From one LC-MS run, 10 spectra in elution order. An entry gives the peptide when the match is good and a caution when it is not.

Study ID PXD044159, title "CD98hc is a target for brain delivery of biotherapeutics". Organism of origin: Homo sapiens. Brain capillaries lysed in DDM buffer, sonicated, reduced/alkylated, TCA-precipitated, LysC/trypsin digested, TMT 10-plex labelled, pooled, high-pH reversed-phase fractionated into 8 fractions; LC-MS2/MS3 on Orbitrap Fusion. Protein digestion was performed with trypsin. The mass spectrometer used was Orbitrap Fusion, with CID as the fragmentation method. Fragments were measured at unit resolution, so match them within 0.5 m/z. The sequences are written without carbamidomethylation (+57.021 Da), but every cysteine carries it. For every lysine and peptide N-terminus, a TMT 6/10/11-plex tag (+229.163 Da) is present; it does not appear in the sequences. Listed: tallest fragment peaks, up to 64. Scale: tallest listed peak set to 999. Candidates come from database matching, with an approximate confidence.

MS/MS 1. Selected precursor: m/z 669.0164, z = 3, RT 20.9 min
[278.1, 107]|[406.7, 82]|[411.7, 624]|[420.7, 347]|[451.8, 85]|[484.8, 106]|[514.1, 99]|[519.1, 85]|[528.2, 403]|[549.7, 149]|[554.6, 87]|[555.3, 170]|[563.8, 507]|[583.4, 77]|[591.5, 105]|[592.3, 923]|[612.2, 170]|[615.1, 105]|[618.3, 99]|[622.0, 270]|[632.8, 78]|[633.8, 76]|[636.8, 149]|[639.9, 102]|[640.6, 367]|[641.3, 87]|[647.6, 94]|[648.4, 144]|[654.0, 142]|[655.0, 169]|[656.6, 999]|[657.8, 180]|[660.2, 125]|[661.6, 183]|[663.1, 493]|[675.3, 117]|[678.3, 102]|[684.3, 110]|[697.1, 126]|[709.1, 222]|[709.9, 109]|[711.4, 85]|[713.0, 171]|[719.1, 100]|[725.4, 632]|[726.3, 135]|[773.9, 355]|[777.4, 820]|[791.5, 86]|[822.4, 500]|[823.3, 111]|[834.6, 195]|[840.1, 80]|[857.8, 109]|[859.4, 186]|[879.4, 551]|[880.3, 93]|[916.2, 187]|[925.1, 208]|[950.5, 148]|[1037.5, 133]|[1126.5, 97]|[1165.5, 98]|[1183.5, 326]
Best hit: RGPNGEAGSAGPP(ox)GPP(ox)GLR, 0.70; alternatively something else, 0.30
Annotation:
  278.1 y5^2
  411.7 y8^2
  420.7 b6^2
  484.8 b8^2
  519.1 y11^2 or b9-18^2
  528.2 b9^2
  555.3 y5
  563.8 b10^2
  592.3 b11^2
  612.2 y6
  632.8 b12-17^2
  640.6 b12^2
  647.6 y14^2
  663.1 prec-18^3
  711.4 b5
  725.4 y7
  726.3 y7 M+1
  822.4 y8
  859.4 b17^2
  879.4 y9
  880.3 y9 M+1
  916.2 b18^2
  950.5 y10
  1037.5 y11
  1126.5 b10
  1165.5 y13
  1183.5 b11

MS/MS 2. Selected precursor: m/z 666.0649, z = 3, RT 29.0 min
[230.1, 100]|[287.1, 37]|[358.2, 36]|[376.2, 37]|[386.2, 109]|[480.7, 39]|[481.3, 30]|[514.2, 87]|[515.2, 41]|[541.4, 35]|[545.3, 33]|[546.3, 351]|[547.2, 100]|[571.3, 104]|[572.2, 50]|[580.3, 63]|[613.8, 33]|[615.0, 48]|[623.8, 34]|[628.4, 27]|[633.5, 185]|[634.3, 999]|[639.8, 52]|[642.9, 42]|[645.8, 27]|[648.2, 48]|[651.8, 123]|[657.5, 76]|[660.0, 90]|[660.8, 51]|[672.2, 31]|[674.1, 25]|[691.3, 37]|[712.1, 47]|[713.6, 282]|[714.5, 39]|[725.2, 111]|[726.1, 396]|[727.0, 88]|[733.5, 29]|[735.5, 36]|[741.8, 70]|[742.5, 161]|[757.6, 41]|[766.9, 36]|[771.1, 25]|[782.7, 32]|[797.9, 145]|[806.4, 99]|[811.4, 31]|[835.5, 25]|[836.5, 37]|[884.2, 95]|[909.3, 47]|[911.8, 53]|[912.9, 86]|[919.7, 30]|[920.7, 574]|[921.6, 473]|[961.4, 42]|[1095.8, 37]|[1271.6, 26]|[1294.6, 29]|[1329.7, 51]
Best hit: GVQGPP(ox)GPTGKP(ox)GK, 0.65; alternatively GVQGP(ox)PGPTGKP(ox)GK, 0.05; alternatively something else, 0.30
Annotation (first sequence):
  287.1 b1
  376.2 y1
  386.2 b2
  514.2 b3
  546.3 y3
  571.3 b4
  572.2 b4 M+1
  660.0 prec-18^3
  713.6 y10^2
  726.1 b11^2
  741.8 y11^2
  806.4 y12^2

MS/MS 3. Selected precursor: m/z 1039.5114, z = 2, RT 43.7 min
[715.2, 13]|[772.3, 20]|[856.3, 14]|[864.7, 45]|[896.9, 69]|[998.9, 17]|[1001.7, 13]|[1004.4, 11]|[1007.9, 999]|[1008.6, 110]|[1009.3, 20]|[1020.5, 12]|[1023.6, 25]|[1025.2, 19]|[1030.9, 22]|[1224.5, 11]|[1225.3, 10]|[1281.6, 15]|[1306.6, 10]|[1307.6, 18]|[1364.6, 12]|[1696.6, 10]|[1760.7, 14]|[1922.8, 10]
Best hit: no peptide assigned

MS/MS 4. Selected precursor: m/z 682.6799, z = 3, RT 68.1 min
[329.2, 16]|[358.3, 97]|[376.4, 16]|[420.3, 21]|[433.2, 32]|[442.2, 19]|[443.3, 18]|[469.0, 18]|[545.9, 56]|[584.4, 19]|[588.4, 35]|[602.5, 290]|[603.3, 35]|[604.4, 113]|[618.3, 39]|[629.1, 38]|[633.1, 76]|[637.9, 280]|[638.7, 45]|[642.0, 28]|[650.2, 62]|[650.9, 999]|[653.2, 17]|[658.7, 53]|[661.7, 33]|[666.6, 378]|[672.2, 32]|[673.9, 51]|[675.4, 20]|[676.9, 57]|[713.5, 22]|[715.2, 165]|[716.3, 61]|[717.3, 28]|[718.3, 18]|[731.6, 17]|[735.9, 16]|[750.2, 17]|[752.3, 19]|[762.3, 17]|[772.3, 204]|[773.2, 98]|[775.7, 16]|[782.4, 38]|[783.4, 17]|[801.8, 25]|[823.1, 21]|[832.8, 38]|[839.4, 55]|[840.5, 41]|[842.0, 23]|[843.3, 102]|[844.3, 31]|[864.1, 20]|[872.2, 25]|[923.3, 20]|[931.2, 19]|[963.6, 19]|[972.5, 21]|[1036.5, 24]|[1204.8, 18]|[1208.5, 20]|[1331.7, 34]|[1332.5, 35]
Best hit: GPP(ox)GPMGPPGLAGPP(ox)GESGR, 0.25; alternatively GPPGPM(ox)GPPGLAGPP(ox)GESGR, 0.05; alternatively something else, 0.70
Annotation (first sequence):
  358.3 y7^2
  545.9 b10^2
  602.5 b11^2
  604.4 y13^2
  618.3 y6
  637.9 b12^2
  666.6 b13^2
  715.2 y7
  716.3 y7 M+1
  772.3 y8
  773.2 y8 M+1
  782.4 b6
  783.4 b6 M+1
  839.4 b7
  843.3 y9
  844.3 y9 M+1
  1331.7 b13
  1332.5 b13 M+1

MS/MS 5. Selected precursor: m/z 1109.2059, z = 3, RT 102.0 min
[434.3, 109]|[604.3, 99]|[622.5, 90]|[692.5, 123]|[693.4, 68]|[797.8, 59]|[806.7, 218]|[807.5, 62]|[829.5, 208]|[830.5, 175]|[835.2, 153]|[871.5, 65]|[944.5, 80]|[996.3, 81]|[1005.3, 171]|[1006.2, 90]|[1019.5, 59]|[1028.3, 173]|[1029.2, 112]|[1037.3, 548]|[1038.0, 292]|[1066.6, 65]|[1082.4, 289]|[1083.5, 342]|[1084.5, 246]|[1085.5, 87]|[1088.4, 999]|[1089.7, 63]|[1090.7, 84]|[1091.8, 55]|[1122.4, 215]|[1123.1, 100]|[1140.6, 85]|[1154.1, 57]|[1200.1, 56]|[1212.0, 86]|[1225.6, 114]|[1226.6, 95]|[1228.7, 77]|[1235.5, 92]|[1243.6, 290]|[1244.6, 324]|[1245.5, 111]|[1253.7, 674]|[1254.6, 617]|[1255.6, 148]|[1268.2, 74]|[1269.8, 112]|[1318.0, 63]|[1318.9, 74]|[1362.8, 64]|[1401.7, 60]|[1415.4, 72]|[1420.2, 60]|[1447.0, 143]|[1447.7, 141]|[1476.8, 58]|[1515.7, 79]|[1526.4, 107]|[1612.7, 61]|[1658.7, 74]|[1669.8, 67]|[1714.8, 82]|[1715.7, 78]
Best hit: GFP(ox)GPP(ox)GPDGLP(ox)GSM(ox)GPP(ox)GTP(ox)SVDHGFLVTR, 0.30; alternatively something else, 0.70
Annotation:
  434.3 b2
  604.3 b4
  622.5 y11^2
  692.5 y6
  693.4 y6 M+1
  806.7 y15^2
  829.5 y7
  835.2 y16^2
  871.5 b7
  944.5 y8
  1037.3 y20^2
  1083.5 b9
  1084.5 b9 M+1
  1089.7 b21-18^2
  1122.4 y22^2 or b10-18
  1140.6 b10
  1225.6 y11-18 or a11
  1243.6 y11
  1253.7 b11
  1254.6 b11 M+1
  1318.0 b25^2
  1401.7 y13
  1447.0 y29^2
  1714.8 b16
  1715.7 b16 M+1

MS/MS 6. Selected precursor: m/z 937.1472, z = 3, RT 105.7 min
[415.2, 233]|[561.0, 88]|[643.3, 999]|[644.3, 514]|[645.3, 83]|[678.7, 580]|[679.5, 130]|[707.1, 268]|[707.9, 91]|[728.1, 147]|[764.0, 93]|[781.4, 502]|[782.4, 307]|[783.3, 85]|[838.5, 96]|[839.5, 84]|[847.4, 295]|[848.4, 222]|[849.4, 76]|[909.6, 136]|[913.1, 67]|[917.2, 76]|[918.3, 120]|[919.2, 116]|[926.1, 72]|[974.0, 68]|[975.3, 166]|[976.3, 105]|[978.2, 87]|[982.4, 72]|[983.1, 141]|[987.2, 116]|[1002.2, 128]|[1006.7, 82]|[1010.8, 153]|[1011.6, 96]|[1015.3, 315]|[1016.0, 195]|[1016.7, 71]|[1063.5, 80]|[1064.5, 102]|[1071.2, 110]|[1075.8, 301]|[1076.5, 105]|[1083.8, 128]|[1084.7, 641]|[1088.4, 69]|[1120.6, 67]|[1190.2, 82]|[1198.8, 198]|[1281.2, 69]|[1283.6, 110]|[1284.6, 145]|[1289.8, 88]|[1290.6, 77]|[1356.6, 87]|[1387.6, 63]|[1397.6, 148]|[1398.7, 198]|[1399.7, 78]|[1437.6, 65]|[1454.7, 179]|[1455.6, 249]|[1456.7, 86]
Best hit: GQP(ox)GPVGPQGYNGPP(ox)GLQGFP(ox)GLQGR, 0.65; alternatively something else, 0.35
Annotation:
  415.2 b2
  643.3 y6
  644.3 y6 M+1
  678.7 y13^2
  707.1 y14^2
  728.1 b13^2
  764.0 y15^2
  781.4 b6
  782.4 b6 M+1
  838.5 b7
  847.4 y8
  1015.3 y20^2
  1063.5 b9
  1064.5 y21^2
  1120.6 b10
  1283.6 b11
  1289.8 b24^2
  1397.6 b12
  1437.6 b13-17
  1454.7 b13

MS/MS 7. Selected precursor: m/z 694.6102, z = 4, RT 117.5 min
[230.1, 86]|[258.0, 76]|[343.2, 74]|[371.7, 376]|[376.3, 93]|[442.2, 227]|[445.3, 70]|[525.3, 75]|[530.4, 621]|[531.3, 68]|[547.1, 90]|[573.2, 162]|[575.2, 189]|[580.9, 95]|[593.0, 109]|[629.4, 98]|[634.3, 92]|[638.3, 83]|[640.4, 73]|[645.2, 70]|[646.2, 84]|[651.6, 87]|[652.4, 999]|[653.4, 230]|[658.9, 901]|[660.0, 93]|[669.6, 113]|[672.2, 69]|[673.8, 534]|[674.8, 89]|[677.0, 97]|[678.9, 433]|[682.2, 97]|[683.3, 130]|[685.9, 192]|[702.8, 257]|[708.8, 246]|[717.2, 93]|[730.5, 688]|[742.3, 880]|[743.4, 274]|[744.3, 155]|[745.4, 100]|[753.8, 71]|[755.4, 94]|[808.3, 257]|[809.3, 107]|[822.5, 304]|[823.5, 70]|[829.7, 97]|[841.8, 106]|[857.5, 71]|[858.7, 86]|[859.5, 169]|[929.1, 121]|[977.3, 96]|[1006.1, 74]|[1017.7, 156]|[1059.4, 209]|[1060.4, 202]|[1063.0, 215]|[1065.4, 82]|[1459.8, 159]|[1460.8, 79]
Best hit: IVPLP(ox)GPP(ox)GAEGLP(ox)GSP(ox)GFP(ox)GPQGDR, 0.70; alternatively something else, 0.30
Annotation:
  343.2 b1
  371.7 y7^2
  442.2 b2
  445.3 y8^2
  530.4 y10^2
  580.9 b10^2
  629.4 y6
  634.3 b4-18
  645.2 b11^2
  652.4 b4
  653.4 b4 M+1
  658.9 y13^2
  673.8 b12^2
  730.5 b13^2
  742.3 y7
  743.4 y7 M+1
  808.3 y16^2
  822.5 b6
  823.5 b6 M+1
  929.1 y19^2
  977.3 y20^2
  1006.1 y21^2
  1017.7 b19^2
  1059.4 y10
  1459.8 b13
  1460.8 b13 M+1

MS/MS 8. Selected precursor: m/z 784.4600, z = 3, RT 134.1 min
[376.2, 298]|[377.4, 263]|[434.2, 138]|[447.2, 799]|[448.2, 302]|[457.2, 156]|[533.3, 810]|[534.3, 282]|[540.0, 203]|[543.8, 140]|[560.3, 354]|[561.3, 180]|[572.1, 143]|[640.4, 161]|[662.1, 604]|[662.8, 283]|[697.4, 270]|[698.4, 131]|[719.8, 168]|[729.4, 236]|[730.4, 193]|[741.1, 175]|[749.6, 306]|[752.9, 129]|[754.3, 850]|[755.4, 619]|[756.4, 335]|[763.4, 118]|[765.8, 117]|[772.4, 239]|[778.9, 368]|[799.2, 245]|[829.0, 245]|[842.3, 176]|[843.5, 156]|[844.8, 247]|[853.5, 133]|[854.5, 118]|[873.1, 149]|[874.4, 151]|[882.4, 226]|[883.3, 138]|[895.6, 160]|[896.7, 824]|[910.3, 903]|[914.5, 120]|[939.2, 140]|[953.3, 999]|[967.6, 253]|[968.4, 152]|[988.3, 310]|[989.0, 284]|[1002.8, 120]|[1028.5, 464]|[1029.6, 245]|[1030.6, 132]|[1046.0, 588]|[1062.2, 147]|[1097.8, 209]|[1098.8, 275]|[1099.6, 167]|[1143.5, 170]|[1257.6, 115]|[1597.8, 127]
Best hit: FGVPVIADGGIQ(deam)NVGHIAK, 0.20; alternatively FGVPVIADGGIQN(deam)VGHIAK, 0.15; alternatively FGVPVIADGGIQNVGHIAK as its M+1 isotope, 0.05; alternatively something else, 0.60
Annotation (first sequence):
  376.2 y1
  434.2 b2
  447.2 y2
  448.2 y2 M+1
  533.3 b3
  534.3 b3 M+1
  543.8 b9^2
  560.3 y3
  572.1 b10^2
  662.1 y11^2
  697.4 y4
  698.4 y4 M+1
  719.8 y12^2
  729.4 b5
  749.6 b13^2
  754.3 y5
  842.3 b6
  853.5 y6
  895.6 b7-18
  896.7 b16^2
  910.3 y16^2
  953.3 b17^2
  967.6 y7
  968.4 y7 M+1
  989.0 b18^2
  1028.5 b8
  1029.6 b8 M+1
  1597.8 b14

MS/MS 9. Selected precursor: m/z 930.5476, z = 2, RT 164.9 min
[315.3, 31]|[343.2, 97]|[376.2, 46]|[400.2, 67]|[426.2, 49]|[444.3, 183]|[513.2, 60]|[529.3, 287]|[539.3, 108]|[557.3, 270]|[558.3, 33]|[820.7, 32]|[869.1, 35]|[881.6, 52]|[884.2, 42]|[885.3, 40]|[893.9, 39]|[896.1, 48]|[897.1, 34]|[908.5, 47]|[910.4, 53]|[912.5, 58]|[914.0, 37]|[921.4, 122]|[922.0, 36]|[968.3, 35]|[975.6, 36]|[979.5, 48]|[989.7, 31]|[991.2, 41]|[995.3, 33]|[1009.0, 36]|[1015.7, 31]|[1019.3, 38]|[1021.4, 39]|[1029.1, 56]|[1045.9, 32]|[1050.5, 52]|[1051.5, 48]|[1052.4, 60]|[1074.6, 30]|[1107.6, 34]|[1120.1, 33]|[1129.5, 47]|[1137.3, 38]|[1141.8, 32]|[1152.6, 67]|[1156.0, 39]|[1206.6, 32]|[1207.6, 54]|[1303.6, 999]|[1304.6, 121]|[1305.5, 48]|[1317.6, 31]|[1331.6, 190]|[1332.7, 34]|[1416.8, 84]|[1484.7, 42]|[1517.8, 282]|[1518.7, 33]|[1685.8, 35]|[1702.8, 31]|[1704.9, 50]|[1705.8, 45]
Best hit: ITIPVQTFSN(deam)LQIR, 0.95
Annotation:
  315.3 a1
  343.2 b1
  426.2 b2-18
  444.3 b2
  529.3 y4
  539.3 b3-18
  557.3 b3
  558.3 b3 M+1
  881.6 b6
  921.4 prec-18^2
  979.5 y8
  1107.6 y9
  1129.5 b8
  1206.6 y10
  1303.6 y11
  1304.6 y11 M+1
  1331.6 b10
  1332.7 b10 M+1
  1416.8 y12
  1517.8 y13
  1518.7 y13 M+1
  1685.8 b13

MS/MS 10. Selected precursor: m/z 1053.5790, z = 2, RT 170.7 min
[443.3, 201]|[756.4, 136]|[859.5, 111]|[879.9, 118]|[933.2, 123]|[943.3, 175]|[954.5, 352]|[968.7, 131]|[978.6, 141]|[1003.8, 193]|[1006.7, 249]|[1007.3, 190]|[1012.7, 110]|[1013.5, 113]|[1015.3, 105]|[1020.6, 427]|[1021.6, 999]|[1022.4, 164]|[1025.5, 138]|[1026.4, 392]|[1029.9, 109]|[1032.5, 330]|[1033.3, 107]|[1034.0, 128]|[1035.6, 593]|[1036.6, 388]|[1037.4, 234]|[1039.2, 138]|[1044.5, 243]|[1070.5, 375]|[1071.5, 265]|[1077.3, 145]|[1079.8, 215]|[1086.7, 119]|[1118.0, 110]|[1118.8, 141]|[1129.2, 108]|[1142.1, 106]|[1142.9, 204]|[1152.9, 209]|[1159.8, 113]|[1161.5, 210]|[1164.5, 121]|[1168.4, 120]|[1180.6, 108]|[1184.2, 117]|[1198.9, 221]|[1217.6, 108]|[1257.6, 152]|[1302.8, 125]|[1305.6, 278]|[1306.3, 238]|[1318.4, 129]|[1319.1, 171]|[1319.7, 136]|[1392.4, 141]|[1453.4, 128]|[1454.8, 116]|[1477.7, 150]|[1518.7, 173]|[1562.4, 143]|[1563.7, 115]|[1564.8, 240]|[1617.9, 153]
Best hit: unknown